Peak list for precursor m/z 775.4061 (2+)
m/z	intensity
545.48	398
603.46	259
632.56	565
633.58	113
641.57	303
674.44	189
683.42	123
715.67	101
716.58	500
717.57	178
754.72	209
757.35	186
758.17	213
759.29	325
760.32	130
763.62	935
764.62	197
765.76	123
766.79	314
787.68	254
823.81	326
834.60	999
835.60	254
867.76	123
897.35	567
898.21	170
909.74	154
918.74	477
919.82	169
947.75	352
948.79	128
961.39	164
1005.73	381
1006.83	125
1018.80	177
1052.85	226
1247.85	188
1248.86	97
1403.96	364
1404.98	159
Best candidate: AIFEAAIAMSNQGVK [secure]
Modified residues: none; Calculated mass: 1548.7970 Da; Explained intensity: 68%; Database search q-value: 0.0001
Peaks accounted for: {"545.48": "y5", "603.46": "b6", "632.56": "y6", "633.58": "y6+i", "716.58": "b7", "717.57": "b7+i", "763.62": "y7", "764.62": "y7+i", "766.79": "precursor-H2O²⁺", "787.68": "b8", "834.60": "y8", "835.60": "y8+i", "918.74": "b9", "919.82": "b9+i", "947.75": "y9", "948.79": "y9+i", "1005.73": "b10", "1006.83": "b10+i", "1018.80": "y10", "1247.85": "b12", "1248.86": "b12+i", "1403.96": "b14", "1404.98": "b14+i"}

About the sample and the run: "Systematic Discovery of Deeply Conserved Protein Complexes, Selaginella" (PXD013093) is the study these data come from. Sample organism: Selaginella moellendorffii. Sample details: run type: fraction series; material: green tissue; extract: native protein extract, size exclusion chromatography; fraction: SEC fraction 20. The peptides result from digestion with trypsin. Data were collected on Orbitrap Fusion Lumos. Fragment m/z values are accurate only to about 0.5.